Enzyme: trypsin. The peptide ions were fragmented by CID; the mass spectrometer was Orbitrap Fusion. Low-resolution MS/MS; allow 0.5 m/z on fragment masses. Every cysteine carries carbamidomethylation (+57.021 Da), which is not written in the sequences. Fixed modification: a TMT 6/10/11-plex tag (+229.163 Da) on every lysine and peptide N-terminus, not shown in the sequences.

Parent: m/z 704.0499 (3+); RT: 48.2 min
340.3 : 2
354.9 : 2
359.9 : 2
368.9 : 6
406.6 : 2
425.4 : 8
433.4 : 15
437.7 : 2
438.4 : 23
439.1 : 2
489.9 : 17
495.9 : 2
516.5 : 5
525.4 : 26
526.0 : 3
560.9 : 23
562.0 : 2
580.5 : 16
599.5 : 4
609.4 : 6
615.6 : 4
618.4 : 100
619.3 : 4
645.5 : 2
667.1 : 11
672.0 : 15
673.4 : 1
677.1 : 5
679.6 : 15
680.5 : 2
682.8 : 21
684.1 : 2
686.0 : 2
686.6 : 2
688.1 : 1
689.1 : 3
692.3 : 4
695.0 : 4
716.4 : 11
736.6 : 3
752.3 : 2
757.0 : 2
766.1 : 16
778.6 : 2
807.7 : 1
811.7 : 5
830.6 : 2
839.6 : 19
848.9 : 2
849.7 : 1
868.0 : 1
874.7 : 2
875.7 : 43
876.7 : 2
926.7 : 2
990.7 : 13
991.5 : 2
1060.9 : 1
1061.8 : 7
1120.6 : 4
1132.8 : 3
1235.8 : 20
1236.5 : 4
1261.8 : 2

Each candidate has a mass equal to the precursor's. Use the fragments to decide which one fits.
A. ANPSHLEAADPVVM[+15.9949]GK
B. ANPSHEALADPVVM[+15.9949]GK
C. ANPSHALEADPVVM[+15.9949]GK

Choice A (ANPSHLEAADPVVM[+15.9949]GK).

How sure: 99%
Labelled peaks: {"433.4": "y2+", "580.5": "y3+", "679.6": "y4+", "875.7": "y6+", "438.4": "y6++", "990.7": "y7+", "495.9": "y7++", "1061.8": "y8+", "1132.8": "y9+", "1261.8": "y10+", "599.5": "b4+", "736.6": "b5+", "368.9": "b5++", "425.4": "b6++", "489.9": "b7++", "525.4": "b8++", "1120.6": "b9+", "560.9": "b9++", "1235.8": "b10+", "618.4": "b10++", "667.1": "b11++", "716.4": "b12++", "766.1": "b13++", "516.5": "b8-H2O++", "839.6": "b14++ or y14-H2O++", "680.5": "y4+ iso1", "876.7": "y6+ iso1", "991.5": "y7+ iso1"}